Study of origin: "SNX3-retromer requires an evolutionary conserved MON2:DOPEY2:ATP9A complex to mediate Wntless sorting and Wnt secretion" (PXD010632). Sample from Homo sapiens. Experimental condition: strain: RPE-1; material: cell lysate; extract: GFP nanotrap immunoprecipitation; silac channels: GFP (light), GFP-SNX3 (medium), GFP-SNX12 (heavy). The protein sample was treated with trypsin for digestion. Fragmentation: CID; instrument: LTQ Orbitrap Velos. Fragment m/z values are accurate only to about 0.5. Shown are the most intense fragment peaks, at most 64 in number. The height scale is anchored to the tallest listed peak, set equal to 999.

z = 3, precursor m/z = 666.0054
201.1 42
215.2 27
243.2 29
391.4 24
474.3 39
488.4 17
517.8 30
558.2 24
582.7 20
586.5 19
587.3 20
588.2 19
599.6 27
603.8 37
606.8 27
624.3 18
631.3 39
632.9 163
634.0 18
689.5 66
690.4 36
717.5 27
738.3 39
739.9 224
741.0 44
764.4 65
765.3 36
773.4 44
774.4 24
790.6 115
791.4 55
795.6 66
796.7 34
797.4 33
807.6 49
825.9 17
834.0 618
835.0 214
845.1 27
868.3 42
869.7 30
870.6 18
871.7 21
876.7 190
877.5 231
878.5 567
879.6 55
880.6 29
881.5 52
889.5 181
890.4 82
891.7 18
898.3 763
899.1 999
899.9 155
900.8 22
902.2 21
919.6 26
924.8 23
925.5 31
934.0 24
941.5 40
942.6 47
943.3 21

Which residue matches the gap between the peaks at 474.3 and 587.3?
The step is 113.0; leucine or isoleucine (L/I) has residue mass 113.1 and matches it.

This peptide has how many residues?
It contains 17 residues.

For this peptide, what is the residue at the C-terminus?
Lysine, written K.

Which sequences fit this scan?
SLESTTLTEK[Label:2H(4)]EGEIYC[Carbamidomethyl]K[Label:2H(4)] (prob. 0.99)

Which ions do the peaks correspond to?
[(898.3, "y15++"), (834.0, "y14++"), (739.9, "y12++"), (889.5, "y15-H2O++"), (632.9, "y10++"), (790.6, "y13++"), (689.5, "y11++"), (773.4, "y6"), (201.1, "b2"), (474.3, "y3"), (517.8, "y8++"), (774.4, "y6 M+1"), (587.3, "y4")]

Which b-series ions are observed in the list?
b2.